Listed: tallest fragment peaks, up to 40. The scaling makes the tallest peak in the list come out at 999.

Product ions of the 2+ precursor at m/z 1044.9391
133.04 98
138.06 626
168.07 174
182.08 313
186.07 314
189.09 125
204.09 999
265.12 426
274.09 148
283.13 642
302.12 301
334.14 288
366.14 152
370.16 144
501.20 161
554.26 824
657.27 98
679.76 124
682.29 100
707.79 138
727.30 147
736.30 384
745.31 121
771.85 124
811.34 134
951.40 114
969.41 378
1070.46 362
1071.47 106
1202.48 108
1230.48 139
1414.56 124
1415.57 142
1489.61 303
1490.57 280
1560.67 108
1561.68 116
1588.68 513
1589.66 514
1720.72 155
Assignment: LSSHEPC(+57.02)SATC(+57.02)TTGVMSTY, probability 0.99
Modified residues: carbamidomethylation on C7 and carbamidomethylation on C11 | Formula: C84H133N23O33S3 | Monoisotopic mass: 2087.8598 Da | Precursor error: +1.8 ppm | Bonds covered: 10 of 18 | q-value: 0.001 | Protein: ADAMTS-like protein 2 (Adamtsl2, Q7TSK7) | Measured neutral mass: 2087.864 Da | Cleavage: one end was not made by the enzyme
Fragment ions: 133.04 imm(C(cam)), 182.08 y_1, 189.09 ST internal, 265.12 y_2-18, 283.13 y_2, 370.16 y_3, 501.20 y_4, 554.26 b_5, 657.27 b_12-18^2, 707.79 b_13-18^2, 736.30 b_14-18^2, 745.31 b_14^2, 811.34 b_7, 951.40 b_9-18, 969.41 b_9, 1070.46 b_10, 1202.48 a_11, 1230.48 b_11, 1414.56 b_13-18, 1415.57 b_13-18 13C, 1489.61 b_14, 1560.67 a_15, 1561.68 a_15 13C, 1588.68 b_15

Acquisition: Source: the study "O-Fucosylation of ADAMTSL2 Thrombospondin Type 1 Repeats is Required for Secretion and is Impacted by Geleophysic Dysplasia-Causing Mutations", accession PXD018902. Species sampled: Mus musculus. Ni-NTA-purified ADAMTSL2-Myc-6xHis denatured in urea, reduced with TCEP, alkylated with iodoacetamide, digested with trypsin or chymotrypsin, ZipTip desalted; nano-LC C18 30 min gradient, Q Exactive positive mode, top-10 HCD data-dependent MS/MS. Recorded for this sample: strain: HEK293T (expression host); material: purified recombinant ADAMTSL2-Myc-6xHis protein. Protease: trypsin. Peptides were fragmented with HCD and the spectra were recorded on Q Exactive.